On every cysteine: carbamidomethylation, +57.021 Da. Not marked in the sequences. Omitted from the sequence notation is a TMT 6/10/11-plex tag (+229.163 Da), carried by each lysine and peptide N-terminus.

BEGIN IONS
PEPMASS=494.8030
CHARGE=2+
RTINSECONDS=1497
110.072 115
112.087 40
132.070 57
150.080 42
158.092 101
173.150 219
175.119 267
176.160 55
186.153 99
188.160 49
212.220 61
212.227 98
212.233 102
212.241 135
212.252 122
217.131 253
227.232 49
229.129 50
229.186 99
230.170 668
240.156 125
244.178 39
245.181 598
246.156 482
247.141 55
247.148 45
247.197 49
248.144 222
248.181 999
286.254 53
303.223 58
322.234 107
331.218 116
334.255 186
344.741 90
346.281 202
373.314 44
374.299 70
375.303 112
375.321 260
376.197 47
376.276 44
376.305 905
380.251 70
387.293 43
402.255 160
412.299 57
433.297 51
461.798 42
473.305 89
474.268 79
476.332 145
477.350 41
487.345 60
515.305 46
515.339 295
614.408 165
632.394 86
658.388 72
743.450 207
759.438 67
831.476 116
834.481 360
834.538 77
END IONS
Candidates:
#1 TAIVEAR (confidence 99%)
Mods: only the fixed ones
Bond coverage: 6 of 6
Order not fixed by the main ion series: none
Matched peaks: immonium R-NH3 at 112.09, y1-NH3 at 158.09, y1 at 175.12, y2-NH3 at 229.13, cleaved tag at 230.17, y2 at 246.16, a1 at 303.22, b1 at 331.22, b2 at 402.26, y4 at 474.27, a3 at 487.35, b3 at 515.34, b4 at 614.41, y6 at 658.39, b5 at 743.45

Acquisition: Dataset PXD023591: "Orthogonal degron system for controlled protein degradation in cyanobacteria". Sample origin: Synechococcus elongatus PCC 7942 = FACHB-805. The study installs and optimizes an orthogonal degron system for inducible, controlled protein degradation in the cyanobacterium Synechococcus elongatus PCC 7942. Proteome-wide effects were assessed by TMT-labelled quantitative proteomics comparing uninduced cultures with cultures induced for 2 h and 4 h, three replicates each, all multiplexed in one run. Experimental condition: strain: PCC 7942; method: TMT labelling, nanoLC-MS/MS Q Exactive HF-X, HCD DDA; mixed conditions: uninduced, 2 h induced, 4 h induced degron system (3 replicates each). The proteins were cleaved with trypsin.